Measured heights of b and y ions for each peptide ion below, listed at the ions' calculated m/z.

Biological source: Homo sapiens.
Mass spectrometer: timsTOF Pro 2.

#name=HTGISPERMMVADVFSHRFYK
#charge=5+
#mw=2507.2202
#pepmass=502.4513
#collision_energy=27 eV
Ion m/z | I [%] | annotation
229.126 | 34 | y3^2
409.219 | 51 | b4
419.222 | 60 | y6^2
439.728 | 29 | b8^2
492.756 | 51 | y7^2
496.251 | 61 | b5
505.248 | 97 | b9^2
542.290 | 59 | y8^2
570.768 | 86 | b10^2
599.804 | 58 | y9^2
613.346 | 58 | y4
620.302 | 44 | b11^2
635.322 | 54 | y10^2
684.857 | 54 | y11^2
713.334 | 53 | b13^2
750.405 | 19 | y5
837.437 | 100 | y6
984.505 | 41 | y7
1083.573 | 26 | y8
1140.529 | 56 | b10

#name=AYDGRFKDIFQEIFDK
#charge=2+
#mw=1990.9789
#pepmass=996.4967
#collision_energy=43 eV
Ion m/z | I [%] | annotation
409.208 | 69 | y3
838.421 | 87 | b7
926.462 | 87 | y7
953.448 | 62 | b8
1341.659 | 100 | b11
1583.785 | 80 | b13

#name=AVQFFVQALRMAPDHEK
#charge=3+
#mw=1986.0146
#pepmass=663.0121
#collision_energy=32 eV
Ion m/z | I [%] | annotation
299.171 | 25 | b3
413.214 | 16 | y3
446.240 | 25 | b4
492.240 | 5 | y8^2
548.782 | 18 | y9^2
584.301 | 20 | y10^2
593.308 | 17 | b5
625.294 | 18 | y5
648.330 | 30 | y11^2
696.331 | 23 | y6
697.864 | 21 | y12^2
771.398 | 100 | y13^2
827.372 | 10 | y7
844.932 | 29 | y14^2
891.472 | 13 | b8
908.962 | 24 | y15^2
958.496 | 17 | y16^2
1096.557 | 8 | y9
1167.594 | 12 | y10
1394.721 | 13 | y12

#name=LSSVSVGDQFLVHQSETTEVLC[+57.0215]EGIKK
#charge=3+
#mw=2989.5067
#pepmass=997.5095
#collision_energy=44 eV
Ion m/z | I [%] | annotation
387.224 | 66 | b4
388.292 | 85 | y3
474.256 | 37 | b5
573.324 | 25 | b6
574.356 | 100 | y5
630.346 | 36 | b7
685.359 | 59 | b13^2
747.379 | 39 | y13^2
847.471 | 66 | y7
879.938 | 71 | y15^2
929.472 | 69 | y16^2
1129.071 | 85 | b21^2
1181.091 | 67 | y20^2
1209.602 | 64 | y21^2
1259.136 | 46 | y22^2
1277.677 | 41 | y11
1302.652 | 46 | y23^2
1493.752 | 10 | y13
1621.810 | 18 | y14

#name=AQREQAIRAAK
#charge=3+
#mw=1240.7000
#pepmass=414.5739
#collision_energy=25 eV
Ion m/z | I [%] | annotation
218.150 | 36 | y2
356.204 | 36 | b3
445.288 | 50 | y4
477.267 | 55 | b8^2
485.247 | 60 | b4
512.786 | 54 | b9^2
521.809 | 55 | y9^2
548.305 | 100 | b10^2
558.372 | 30 | y5
585.839 | 59 | y10^2
613.305 | 92 | b5
629.409 | 42 | y6
684.342 | 42 | b6
757.468 | 35 | y7
797.426 | 51 | b7
886.510 | 5 | y8

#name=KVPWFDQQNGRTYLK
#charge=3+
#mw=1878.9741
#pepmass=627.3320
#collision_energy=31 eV
Ion m/z | I [%] | annotation
228.171 | 24 | b2
369.219 | 17 | y6^2
423.260 | 8 | y3
511.303 | 9 | b4
554.299 | 28 | y9^2
572.283 | 6 | b9^2
611.812 | 18 | y10^2
658.371 | 18 | b5
680.409 | 22 | y5
685.347 | 51 | y11^2
737.430 | 18 | y6
773.398 | 10 | b6
778.386 | 23 | y12^2
826.913 | 100 | y13^2
851.473 | 16 | y7
867.442 | 14 | b14^2
876.447 | 25 | y14^2
979.532 | 17 | y8
1029.515 | 14 | b8
1107.591 | 22 | y9
1222.617 | 12 | y10
1369.686 | 11 | y11

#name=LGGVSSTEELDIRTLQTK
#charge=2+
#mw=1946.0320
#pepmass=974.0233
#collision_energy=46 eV
Ion m/z | I [%] | annotation
414.235 | 91 | b5
501.267 | 86 | b6
590.351 | 75 | y5
731.357 | 55 | b8
859.536 | 97 | y7
860.400 | 75 | b9
973.484 | 10 | b10
974.563 | 100 | y8
1216.690 | 51 | y10
1357.696 | 80 | b13
1571.828 | 25 | b15

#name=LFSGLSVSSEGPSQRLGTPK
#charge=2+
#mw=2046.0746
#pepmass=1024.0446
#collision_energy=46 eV
Ion m/z | I [%] | annotation
518.297 | 41 | b5
605.329 | 41 | b6
1007.504 | 100 | b10
1169.627 | 70 | y11
1256.659 | 48 | y12
1442.760 | 100 | y14

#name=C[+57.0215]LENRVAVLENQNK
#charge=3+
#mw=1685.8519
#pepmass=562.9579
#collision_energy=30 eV
Ion m/z | I [%] | annotation
261.156 | 38 | y2
274.122 | 79 | b2
337.158 | 58 | b5^2
373.196 | 18 | y6^2
386.692 | 51 | b6^2
422.211 | 39 | b7^2
471.745 | 23 | b8^2
503.257 | 30 | y4
528.287 | 36 | b9^2
585.833 | 35 | y10^2
592.808 | 48 | b10^2
632.300 | 61 | y5
642.855 | 100 | y11^2
673.309 | 29 | b5
707.376 | 65 | y12^2
713.859 | 9 | b12^2
745.384 | 67 | y6
763.918 | 27 | y13^2
770.880 | 9 | b13^2
772.377 | 46 | b6
843.414 | 23 | b7
844.452 | 50 | y7
915.489 | 24 | y8
942.483 | 4 | b8
1055.567 | 20 | b9
1184.609 | 13 | b10
1298.652 | 19 | b11

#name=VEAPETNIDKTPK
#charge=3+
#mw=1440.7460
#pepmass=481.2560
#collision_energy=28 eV
Ion m/z | I [%] | annotation
229.118 | 98 | b2
244.166 | 65 | y2
345.213 | 44 | y3
408.235 | 87 | y7^2
458.759 | 21 | y8^2
473.308 | 44 | y4
571.806 | 100 | y10^2
588.335 | 52 | y5
607.325 | 90 | y11^2
671.846 | 59 | y12^2
701.419 | 58 | y6
741.341 | 35 | b7
815.462 | 38 | y7
854.425 | 27 | b8
916.510 | 40 | y8
1045.552 | 77 | y9
1142.605 | 46 | y10

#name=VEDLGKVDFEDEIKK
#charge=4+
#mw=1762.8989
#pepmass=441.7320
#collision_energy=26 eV
Ion m/z | I [%] | annotation
388.292 | 39 | y3
512.253 | 100 | y8^2
632.361 | 94 | y5
642.346 | 59 | b6
654.346 | 84 | y11^2
761.404 | 65 | y6
856.441 | 9 | b8
1023.499 | 10 | y8
1122.568 | 33 | y9

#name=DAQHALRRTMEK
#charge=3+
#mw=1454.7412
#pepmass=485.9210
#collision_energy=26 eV
Ion m/z | I [%] | annotation
410.727 | 65 | y6^2
467.269 | 49 | y7^2
502.787 | 92 | y8^2
571.317 | 100 | y9^2
590.804 | 76 | b10^2
635.346 | 67 | y10^2
655.325 | 70 | b11^2
664.345 | 74 | y5
670.864 | 92 | y11^2

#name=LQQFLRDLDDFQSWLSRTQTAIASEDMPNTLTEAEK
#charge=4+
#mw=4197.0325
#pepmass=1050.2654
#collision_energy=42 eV
Ion m/z | I [%] | annotation
347.193 | 55 | y3
476.235 | 37 | y4
501.759 | 100 | y9^2
567.279 | 56 | y10^2
577.283 | 57 | y5
690.367 | 49 | y6
732.830 | 82 | y13^2
760.381 | 47 | b12^2
768.348 | 69 | y14^2
786.462 | 41 | b6
791.415 | 49 | y7
803.897 | 38 | b13^2
896.936 | 69 | b14^2
905.457 | 17 | y8
953.478 | 36 | b15^2
996.994 | 78 | b16^2
1002.510 | 61 | y9
1075.045 | 54 | b17^2
1125.569 | 70 | b18^2
1129.600 | 22 | b9
1133.551 | 38 | y10
1147.052 | 52 | y21^2
1189.598 | 38 | b19^2
1203.594 | 54 | y22^2
1240.122 | 33 | b20^2
1248.578 | 34 | y11
1275.640 | 73 | b21^2
1296.634 | 52 | y23^2
1332.182 | 64 | b22^2
1340.150 | 40 | y24^2
1367.701 | 48 | b23^2
1377.620 | 41 | y12
1598.772 | 51 | b27^2